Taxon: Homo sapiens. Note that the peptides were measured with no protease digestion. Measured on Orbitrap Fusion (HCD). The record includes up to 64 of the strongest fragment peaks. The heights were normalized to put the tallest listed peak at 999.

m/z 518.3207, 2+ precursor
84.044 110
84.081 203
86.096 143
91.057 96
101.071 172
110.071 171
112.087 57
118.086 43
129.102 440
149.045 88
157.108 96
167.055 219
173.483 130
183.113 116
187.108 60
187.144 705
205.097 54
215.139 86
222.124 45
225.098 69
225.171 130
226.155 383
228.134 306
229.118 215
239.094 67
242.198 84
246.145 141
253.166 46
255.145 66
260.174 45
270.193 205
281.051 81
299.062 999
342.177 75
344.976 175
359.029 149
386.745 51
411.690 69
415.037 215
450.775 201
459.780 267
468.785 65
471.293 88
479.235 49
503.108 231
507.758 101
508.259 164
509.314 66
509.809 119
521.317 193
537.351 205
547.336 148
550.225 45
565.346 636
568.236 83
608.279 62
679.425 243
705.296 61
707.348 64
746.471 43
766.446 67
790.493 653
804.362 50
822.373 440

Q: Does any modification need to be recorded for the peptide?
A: Nope.

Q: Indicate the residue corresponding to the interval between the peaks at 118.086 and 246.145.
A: Subtraction gives 128.059, which matches the residue mass of glutamine (Q) (128.059).

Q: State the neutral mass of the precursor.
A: (m/z − 1.00728) × 2 = 1034.627 Da.

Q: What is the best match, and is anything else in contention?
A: RLPPTPKQV
Certainty: secure

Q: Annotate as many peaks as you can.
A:
ion	m/z
immonium Q-NH3	84.044
immonium K-NH3	84.081
immonium L/I	86.096
immonium Q	101.071
immonium R-NH3	112.087
y1+	118.086
y2-H2O+	228.134
y2-NH3+	229.118
a2+	242.198
y2+	246.145
b2-NH3+	253.166
b2+	270.193
b7-H2O++	386.745
b8-H2O++	450.775
b8++	459.780
y4+	471.293
precursor-H2O++	509.314
precursor-NH3++	509.809
a5+	537.351
b5-H2O+	547.336
b5+	565.346
y7+	766.446
b7+	790.493
Probably co-isolated: TIDVEHSHV (2+, m/z 518.76): b2+ 215.139, y2+ 255.145, y3+ 342.177, y4+ 479.235, y5+ 608.279, y6+ 707.348, y7+ 822.373